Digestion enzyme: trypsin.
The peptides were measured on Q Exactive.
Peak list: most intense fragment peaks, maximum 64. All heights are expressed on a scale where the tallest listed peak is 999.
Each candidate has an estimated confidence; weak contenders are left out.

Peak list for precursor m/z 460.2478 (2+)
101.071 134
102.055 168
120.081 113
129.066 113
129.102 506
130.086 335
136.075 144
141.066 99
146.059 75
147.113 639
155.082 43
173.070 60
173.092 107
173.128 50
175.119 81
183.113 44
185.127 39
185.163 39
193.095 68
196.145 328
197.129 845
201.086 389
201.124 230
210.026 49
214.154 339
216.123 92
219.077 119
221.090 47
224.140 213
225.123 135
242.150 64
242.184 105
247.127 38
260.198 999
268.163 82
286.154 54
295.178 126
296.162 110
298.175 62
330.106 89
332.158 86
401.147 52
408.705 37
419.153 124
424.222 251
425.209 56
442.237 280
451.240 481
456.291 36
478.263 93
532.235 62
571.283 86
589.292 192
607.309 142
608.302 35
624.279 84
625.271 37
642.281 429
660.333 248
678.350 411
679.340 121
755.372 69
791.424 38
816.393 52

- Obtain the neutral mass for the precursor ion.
  Computed: 918.481 Da. Method: (m/z − 1.00728) × 2.

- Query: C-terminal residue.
  K, that is, lysine.

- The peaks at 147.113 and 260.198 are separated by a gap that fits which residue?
  They sit 113.085 apart, and that matches leucine or isoleucine (L/I) (residue mass 113.084).

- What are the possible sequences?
  QLAEW[Dioxidation]LK (prob. 90%)

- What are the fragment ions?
  101.071 a1, 102.055 Imm-E, 129.102 y1-H2O, 130.086 y1-NH3, 147.113 y1, 173.092 AE-CO internal, 185.127 LA internal, 201.086 AE internal, 214.154 a2, 224.140 b2-H2O, 225.123 b2-NH3, 242.150 b2, 260.198 y2, 295.178 b3-H2O, 296.162 b3-NH3, 401.147 AEW[Dioxidation]-H2O internal, 419.153 AEW[Dioxidation] internal, 424.222 b4-H2O, 425.209 b4-NH3, 442.237 b4, 451.240 p-H2O²⁺, 478.263 y3, 589.292 y4-H2O, 607.309 y4, 642.281 b5-H2O, 660.333 y5-H2O, 678.350 y5, 755.372 b6-H2O, 791.424 y6